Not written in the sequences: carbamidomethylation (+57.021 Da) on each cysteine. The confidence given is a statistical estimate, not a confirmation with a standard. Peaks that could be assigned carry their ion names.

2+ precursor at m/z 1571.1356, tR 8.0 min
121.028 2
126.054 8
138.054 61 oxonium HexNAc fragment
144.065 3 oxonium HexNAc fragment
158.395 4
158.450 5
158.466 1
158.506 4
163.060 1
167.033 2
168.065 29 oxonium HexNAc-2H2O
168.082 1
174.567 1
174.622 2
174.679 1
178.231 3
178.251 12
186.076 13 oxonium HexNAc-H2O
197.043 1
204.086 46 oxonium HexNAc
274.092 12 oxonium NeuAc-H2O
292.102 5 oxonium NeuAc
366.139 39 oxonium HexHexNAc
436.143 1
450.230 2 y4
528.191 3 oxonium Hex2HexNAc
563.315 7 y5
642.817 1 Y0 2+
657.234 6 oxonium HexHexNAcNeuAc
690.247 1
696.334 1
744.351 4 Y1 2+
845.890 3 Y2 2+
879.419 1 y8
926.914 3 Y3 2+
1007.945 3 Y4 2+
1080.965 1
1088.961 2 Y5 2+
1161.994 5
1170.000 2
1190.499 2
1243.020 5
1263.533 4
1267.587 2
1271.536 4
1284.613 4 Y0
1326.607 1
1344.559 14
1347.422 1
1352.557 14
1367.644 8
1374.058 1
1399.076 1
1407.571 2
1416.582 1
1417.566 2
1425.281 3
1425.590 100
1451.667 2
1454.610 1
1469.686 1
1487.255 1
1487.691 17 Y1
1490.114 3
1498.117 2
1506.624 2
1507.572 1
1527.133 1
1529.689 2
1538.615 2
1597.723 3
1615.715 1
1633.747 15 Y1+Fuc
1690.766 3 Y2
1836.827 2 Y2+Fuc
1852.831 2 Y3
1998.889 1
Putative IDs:
#1 YKN[Glycan:HexNAc3Hex5Fuc1NeuAc1]NSDISSTR: 0.90
PTMs: an N-glycan of composition HexNAc3Hex5Fuc1NeuAc1 on N3
Precursor error: -3.0 ppm
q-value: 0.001

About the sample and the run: The sample: organism: Homo sapiens; material: blood plasma, purified IgG; clinical group: benign prostatic hyperplasia; extract: HILIC N-glycopeptide enrichment. Cleavage enzyme: trypsin. Instrument used: Orbitrap Fusion Lumos. Fragmentation used: HCD.